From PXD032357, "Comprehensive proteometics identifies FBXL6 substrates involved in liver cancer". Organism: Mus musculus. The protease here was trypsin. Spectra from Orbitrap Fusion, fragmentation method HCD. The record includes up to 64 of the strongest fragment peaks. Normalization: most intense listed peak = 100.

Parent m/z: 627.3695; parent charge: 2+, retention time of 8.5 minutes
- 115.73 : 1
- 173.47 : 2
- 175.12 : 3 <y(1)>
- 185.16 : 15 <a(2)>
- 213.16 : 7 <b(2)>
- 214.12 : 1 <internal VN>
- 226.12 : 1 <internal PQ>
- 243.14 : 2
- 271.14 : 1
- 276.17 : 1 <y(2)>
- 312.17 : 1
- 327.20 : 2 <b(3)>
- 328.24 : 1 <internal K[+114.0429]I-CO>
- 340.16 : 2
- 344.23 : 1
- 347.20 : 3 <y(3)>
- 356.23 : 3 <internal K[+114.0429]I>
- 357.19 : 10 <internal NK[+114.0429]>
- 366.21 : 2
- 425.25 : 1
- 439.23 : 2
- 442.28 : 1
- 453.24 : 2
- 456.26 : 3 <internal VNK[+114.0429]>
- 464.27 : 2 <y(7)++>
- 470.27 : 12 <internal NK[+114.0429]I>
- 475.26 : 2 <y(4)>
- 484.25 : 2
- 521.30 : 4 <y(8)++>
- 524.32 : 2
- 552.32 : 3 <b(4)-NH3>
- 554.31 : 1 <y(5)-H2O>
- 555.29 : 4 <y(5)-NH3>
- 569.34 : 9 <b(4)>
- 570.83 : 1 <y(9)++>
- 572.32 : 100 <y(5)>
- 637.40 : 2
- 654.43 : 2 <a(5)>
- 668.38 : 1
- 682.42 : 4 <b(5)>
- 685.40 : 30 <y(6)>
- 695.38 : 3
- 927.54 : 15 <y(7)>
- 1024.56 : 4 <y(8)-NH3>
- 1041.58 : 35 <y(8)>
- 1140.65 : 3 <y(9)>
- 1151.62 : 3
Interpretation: IVNK[+114.0429]IPQATR
Probability: 0.99
Elemental formula: C54H96N18O16 | Explained intensity: 90% | Bonds covered: 9 of 9 | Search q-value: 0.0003 | Protein: Apolipoprotein L 9b (Apol9b, Q8C7I4) | Observed mass: 1252.724 Da | Order not fixed by the main ion series: none